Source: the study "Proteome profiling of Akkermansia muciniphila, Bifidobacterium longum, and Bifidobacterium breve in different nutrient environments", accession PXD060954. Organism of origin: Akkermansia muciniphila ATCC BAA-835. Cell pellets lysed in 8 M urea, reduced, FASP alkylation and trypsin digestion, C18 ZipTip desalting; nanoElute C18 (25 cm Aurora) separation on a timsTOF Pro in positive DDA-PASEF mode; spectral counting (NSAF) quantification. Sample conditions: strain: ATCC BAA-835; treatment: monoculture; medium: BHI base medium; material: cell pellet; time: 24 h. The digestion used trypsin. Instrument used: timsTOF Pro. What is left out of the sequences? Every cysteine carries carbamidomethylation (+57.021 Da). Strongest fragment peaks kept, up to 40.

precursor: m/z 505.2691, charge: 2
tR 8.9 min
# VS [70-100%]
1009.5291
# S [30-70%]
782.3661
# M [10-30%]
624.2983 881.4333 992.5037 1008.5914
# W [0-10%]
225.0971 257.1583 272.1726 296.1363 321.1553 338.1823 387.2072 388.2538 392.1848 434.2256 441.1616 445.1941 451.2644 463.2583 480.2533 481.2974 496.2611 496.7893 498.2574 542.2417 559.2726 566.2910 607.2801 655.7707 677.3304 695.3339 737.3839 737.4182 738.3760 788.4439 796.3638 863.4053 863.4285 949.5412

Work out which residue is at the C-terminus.
Arginine, R.

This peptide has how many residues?
A total of 8 residues.

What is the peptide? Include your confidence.
KVSEDLYR
Confidence in the match: high, 99%

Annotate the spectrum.
y2-NH3 (321.1553) | y2 (338.1823) | int. SEDL (445.1941) | y3 (451.2644) | p-H2O++ (496.2611) | b5-NH3 (542.2417) | b5 (559.2726) | y4 (566.2910) | y5 (695.3339) | y6 (782.3661) | y7-H2O (863.4285) | y7 (881.4333) | p (1009.5291)

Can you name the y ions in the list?
y2, y3, y4, y5, y6 and y7.